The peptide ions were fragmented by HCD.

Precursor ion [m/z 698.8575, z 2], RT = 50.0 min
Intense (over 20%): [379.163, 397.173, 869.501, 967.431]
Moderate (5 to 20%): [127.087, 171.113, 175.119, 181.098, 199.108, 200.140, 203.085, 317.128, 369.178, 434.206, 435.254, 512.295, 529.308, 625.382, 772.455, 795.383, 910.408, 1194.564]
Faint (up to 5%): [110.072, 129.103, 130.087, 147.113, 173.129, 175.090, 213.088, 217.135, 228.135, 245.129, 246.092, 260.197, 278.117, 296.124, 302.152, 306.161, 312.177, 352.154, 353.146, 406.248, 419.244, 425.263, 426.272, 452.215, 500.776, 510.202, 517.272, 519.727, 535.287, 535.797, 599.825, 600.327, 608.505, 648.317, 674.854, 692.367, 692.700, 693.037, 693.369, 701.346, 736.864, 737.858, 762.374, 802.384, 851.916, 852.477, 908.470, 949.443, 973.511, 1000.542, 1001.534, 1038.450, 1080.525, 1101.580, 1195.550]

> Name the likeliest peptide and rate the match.
[-17.0265]-QSPTMPFLSLHR
P(correct): 0.99

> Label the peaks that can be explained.
110.072 → imm(H)
171.113 → PT-CO internal
175.119 → y1
181.098 → PT-H2O internal
199.108 → PT internal
217.135 → PF-CO internal
245.129 → PF internal
278.117 → b3-H2O
296.124 → b3
312.177 → y2
369.178 → a4
379.163 → b4-H2O
397.173 → b4
425.263 → y3
435.254 → y7++
500.776 → y8++
510.202 → b5-H2O
512.295 → y4
599.825 → y10++
600.327 → y10++ M+1
625.382 → y5
772.455 → y6
852.477 → y7-NH3
869.501 → y7
1000.542 → y8
1101.580 → y9

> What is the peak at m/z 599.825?
Ion y10++ is the peak at m/z 599.825: the last 10 residues (PTMPFLSLHR), charge 2+.

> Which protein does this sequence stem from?
TIR domain-containing adapter molecule 1 (TICAM1, Q8IUC6), residues 211 to 222.

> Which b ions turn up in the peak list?
b3 and b4.